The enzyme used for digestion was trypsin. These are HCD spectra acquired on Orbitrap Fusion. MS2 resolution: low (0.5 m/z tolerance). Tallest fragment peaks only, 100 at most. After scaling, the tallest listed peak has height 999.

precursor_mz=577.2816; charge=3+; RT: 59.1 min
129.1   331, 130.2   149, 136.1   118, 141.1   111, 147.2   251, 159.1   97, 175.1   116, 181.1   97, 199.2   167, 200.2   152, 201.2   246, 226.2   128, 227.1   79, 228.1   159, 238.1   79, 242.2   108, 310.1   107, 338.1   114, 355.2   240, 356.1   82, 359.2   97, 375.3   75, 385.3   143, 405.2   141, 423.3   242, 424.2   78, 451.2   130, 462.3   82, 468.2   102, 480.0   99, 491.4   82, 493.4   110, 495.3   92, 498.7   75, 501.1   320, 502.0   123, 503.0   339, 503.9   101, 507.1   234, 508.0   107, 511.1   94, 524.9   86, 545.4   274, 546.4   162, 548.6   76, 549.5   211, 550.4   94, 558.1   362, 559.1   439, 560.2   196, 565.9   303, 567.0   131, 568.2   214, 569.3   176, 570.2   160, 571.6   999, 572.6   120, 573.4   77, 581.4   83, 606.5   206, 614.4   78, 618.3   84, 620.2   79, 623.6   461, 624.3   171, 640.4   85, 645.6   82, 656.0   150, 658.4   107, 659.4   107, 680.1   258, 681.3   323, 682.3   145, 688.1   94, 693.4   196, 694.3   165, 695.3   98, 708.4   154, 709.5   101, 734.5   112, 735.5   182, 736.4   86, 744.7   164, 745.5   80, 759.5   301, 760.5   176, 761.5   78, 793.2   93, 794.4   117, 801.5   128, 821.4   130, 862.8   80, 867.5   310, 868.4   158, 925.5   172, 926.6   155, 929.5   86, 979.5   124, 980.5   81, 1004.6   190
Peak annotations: 147.2 (y1), 310.1 (y2), 495.3 (y4), 681.3 (y6), 867.5 (y7), 1004.6 (y8), 503.0 (y8++), 623.6 (y10++), 680.1 (y11++), 744.7 (y12++), 801.5 (y13++), 618.3 (b10++), 129.1 (y1-H2O), 614.4 (y10-H2O++), 226.2 (b2-NH3), 581.4 (b5-NH3), 708.4 (b6-H2O), 571.6 (precursor-H2O+++), 136.1 (immonium Y), 159.1 (immonium W), 868.4 (y7 isotope)
Proposed sequence: QNELLQHWGEQGYK (prob. 99%)
Modified residues: none; Chemical formula: C77H112N22O24; Matched intensity: 30%; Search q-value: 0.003; Neutral mass: 1728.823 Da; Order taken from the database: L5-Q6, G9-E10, Q11-G12